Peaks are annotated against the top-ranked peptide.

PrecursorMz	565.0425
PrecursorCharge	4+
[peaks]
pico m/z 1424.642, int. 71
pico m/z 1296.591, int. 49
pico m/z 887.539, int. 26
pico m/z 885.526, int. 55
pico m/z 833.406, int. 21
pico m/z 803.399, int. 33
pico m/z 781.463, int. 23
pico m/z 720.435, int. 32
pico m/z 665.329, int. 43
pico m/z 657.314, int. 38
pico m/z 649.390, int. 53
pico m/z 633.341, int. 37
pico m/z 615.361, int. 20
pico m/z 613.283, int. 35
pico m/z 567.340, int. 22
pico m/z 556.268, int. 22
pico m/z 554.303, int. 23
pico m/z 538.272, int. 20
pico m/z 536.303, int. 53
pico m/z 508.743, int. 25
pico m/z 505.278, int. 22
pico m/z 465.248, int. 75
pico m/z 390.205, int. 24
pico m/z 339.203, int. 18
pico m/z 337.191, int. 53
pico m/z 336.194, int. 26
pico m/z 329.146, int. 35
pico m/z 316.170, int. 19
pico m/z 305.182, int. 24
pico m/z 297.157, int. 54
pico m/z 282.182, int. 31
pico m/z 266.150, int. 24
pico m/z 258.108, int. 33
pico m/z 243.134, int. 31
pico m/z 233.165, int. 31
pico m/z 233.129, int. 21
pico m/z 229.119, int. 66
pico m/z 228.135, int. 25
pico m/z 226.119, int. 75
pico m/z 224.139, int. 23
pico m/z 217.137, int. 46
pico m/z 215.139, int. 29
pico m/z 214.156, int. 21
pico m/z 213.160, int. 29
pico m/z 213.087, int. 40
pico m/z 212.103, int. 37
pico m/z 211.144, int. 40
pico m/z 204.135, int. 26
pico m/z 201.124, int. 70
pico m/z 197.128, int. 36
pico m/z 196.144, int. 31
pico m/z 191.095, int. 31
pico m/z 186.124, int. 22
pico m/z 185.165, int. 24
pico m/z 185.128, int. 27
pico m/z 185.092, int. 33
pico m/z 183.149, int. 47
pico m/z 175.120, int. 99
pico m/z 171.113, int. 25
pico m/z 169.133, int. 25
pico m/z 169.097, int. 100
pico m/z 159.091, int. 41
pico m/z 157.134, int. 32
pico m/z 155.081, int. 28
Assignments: {"204.14": "y3^2 +FIK", "536.30": "y4 +E", "649.39": "y5 +L", "720.44": "y6 +A", "211.14": "b2 +LP", "613.28": "b11^2", "1296.59": "b12 +A", "1424.64": "b13 +Q", "183.15": "a2"}
Best hit: LPYGVQADEHDAQLALEFIK - strong, 90%
Cleavages seen: 8 of 19
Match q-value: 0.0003
Source protein: NH(3)-dependent NAD(+) synthetase (nadE1, A0ABY3YY40)
Residues: 86-105
Precursor neutral mass: 2256.141 Da

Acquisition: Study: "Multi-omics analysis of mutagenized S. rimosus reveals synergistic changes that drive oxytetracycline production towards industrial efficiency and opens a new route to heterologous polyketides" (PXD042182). Species sampled: Streptomyces rimosus subsp. rimosus. Experimental condition: material: cells. Peptides were generated by digestion with trypsin. MS used: Q Exactive HF. The software merged each recognised isotope cluster into one peak at charge 1.